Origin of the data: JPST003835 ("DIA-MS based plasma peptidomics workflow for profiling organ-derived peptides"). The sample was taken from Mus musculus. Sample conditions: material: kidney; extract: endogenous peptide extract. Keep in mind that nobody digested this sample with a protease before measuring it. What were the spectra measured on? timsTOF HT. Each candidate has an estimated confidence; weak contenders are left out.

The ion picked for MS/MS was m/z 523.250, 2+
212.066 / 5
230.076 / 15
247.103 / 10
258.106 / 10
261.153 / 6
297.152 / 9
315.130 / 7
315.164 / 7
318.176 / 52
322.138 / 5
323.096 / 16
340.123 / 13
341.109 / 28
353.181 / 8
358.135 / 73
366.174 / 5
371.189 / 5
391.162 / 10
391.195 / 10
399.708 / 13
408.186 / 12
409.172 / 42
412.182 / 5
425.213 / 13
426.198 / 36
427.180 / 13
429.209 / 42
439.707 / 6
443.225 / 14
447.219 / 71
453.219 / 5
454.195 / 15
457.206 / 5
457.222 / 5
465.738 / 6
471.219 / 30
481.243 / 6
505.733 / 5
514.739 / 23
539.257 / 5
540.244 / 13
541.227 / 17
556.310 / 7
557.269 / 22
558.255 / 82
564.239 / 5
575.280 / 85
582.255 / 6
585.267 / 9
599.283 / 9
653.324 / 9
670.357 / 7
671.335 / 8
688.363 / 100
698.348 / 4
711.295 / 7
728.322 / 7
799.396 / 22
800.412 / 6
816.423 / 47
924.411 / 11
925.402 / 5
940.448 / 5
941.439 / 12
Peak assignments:
  261.15 y2 +KN
  318.18 y3 +G
  447.22 y4 +E
  575.28 y5 +Q
  688.36 y6 +L
  816.42 y7 +Q
  465.74 y8²⁺ +N
  230.08 b2 +DN
  358.14 b3 +Q
  471.22 b4 +L
  599.28 b5 +Q
  728.32 b6 +E
  457.22 b8²⁺ +GK
  429.21 y4-H2O
  557.27 y5-H2O
  558.26 y5-NH3
  670.36 y6-H2O
  671.34 y6-NH3
  799.40 y7-NH3
  399.71 y7-H2O²⁺
  212.07 b2-H2O
  340.12 b3-H2O
  341.11 b3-NH3
  454.20 b4-NH3
  582.26 b5-NH3
  711.30 b6-NH3
  443.23 a4
  514.74 prec-NH3²⁺
  258.11 int(QE)
  315.13 int(QEG)
  315.16 int(EGK)
  353.18 int(LQE-H2O)
  371.19 int(LQE)
Top candidate: DNQLQEGKN
Probability correct: 99%
Modifications: none; Chemical formula: C41H68N14O18; Calculated mass: 1044.4836 Da; Share of listed intensity explained: 72%; Bond coverage: 8 of 8; Order not fixed by the main ion series: none